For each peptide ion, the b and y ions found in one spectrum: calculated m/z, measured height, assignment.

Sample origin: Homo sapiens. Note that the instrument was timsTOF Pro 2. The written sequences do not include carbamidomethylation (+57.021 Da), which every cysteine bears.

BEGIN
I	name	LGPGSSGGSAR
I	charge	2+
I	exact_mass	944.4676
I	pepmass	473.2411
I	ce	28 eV
333.19	0.404 <y3>
447.23	0.456 <y5>
621.30	0.509 <y7>
678.32	0.597 <y8>
775.37	0.579 <y9>
832.39	1.000 <y10>
END

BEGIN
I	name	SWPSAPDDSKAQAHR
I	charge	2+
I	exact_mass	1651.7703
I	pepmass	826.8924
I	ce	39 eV
274.12	0.407 <b2>
458.20	0.508 <b4>
912.46	1.000 <y8>
1124.54	0.356 <y10>
1379.67	0.390 <y13>
END

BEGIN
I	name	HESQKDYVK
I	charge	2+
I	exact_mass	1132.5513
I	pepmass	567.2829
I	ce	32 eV
267.11	1.000 <b2>
354.14	0.619 <b3>
409.24	0.724 <y3>
482.20	0.421 <b4>
524.27	0.342 <y4>
652.37	0.171 <y5>
725.32	0.145 <b6>
867.46	0.329 <y7>
888.38	0.342 <b7>
987.45	0.658 <b8>
996.50	0.684 <y8>
END

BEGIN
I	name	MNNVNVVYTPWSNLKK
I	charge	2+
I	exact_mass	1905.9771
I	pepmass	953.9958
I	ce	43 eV
246.09	0.471 <b2>
275.21	0.314 <y2>
360.13	1.000 <b3>
388.29	0.314 <y3>
459.20	0.520 <b4>
502.33	0.843 <y4>
573.24	0.667 <b5>
672.31	0.265 <b6>
872.50	0.500 <y7>
934.45	0.824 <b8>
973.55	0.343 <y8>
1035.49	0.265 <b9>
1136.61	0.235 <y9>
1235.68	0.274 <y10>
1334.75	0.206 <y11>
1448.79	0.127 <y12>
1547.86	0.549 <y13>
END

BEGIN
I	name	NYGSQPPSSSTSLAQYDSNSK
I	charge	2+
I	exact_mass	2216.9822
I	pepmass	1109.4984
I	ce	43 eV
278.11	0.693 <b2>
335.14	0.613 <b3>
422.17	0.653 <b4>
435.22	0.400 <y4>
550.23	0.760 <b5>
550.25	1.000 <y5>
647.28	0.573 <b6>
713.31	0.347 <y6>
744.33	0.133 <b7>
831.36	0.360 <b8>
841.37	0.133 <y7>
912.41	0.320 <y8>
918.40	0.293 <b9>
1106.47	0.280 <b11>
1112.52	0.160 <y10>
1213.57	0.147 <y11>
1300.60	0.480 <y12>
1306.59	0.307 <b13>
1377.63	0.147 <b14>
1387.63	0.280 <y13>
1571.72	0.293 <y15>
1668.75	0.147 <b16>
1668.77	0.493 <y16>
END